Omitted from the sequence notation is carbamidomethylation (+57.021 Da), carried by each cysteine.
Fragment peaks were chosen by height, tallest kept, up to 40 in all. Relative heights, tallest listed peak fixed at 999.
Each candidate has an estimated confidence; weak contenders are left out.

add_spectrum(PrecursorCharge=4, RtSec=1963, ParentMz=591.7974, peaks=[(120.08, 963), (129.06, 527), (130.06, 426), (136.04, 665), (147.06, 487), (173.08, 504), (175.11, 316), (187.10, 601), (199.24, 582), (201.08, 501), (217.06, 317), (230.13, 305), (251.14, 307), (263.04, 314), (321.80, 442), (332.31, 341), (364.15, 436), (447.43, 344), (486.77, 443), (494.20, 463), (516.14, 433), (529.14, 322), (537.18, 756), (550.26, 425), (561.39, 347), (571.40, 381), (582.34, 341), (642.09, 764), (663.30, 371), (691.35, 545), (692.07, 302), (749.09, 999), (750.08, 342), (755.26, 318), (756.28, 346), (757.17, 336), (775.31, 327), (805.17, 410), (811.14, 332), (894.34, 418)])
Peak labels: [(147.06, "y1"), (494.20, "y4"), (756.28, "y6"), (691.35, "y11^2"), (749.09, "y12^2"), (263.04, "b2"), (529.14, "b4"), (642.09, "b5"), (321.80, "b5^2"), (755.26, "b6"), (364.15, "a3"), (805.17, "b13^2 or y13^2"), (120.08, "immonium F"), (136.04, "immonium Y")]
Proposed sequence: M(+15.99)DEHLILDNFVQHYVFSLK
How sure: 98%
Mods: oxidation on M1; Matched intensity: 41%; Bond coverage: 9 of 18; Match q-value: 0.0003; Organism: Drosophila melanogaster; Observed mass: 2363.160 Da

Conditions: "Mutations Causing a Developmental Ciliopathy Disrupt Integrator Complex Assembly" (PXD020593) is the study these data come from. Species listed for the study: Drosophila melanogaster and Homo sapiens. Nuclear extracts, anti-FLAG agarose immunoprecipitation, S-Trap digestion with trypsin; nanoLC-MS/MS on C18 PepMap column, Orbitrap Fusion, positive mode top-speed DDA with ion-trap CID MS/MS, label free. Sample conditions: strain: S2. The peptides come from proteins digested with trypsin. MS/MS acquired on Orbitrap Fusion. Fragment m/z values are accurate only to about 0.5.